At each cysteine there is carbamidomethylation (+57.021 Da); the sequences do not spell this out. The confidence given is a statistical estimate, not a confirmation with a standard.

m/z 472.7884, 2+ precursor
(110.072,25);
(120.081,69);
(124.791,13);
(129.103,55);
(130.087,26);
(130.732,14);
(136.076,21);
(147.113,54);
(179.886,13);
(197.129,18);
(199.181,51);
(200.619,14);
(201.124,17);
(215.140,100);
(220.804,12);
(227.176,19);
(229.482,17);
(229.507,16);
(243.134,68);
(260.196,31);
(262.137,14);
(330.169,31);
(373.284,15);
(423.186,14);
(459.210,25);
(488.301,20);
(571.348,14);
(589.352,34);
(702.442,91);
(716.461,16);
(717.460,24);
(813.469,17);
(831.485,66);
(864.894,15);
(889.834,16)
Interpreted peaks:
y1 +K	147.113
y2 +L	260.196
y3 +I	373.284
y4 +D	488.301
y5 +T	589.352
y6 +L	702.442
y7 +E	831.485
b2 +IE	243.134
y1-18	129.103
y1-17	130.087
y5-18	571.348
y7-18	813.469
a2	215.140
int. IL-28	199.181
int. IL	227.176
int. LTD	330.169
int. ELTD	459.210
Call: IELTDILK 0.99
Chemical formula: C43H77N9O14
Error: +3.4 ppm
Backbone bonds with an ion: 7 of 7
Precursor neutral mass: 943.562 Da
Order not fixed by the main ion series: none

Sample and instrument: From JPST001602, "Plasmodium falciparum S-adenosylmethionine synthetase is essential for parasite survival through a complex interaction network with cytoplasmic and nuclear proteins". The sample: organism: Plasmodium falciparum; strain: NF54; extract: streptavidin pull-down of biotinylated proteins; method: nanoLC-MS/MS Orbitrap Exploris 480 DDA positive mode. Proteins were subjected to digestion with trypsin. The data were collected using HCD fragmentation.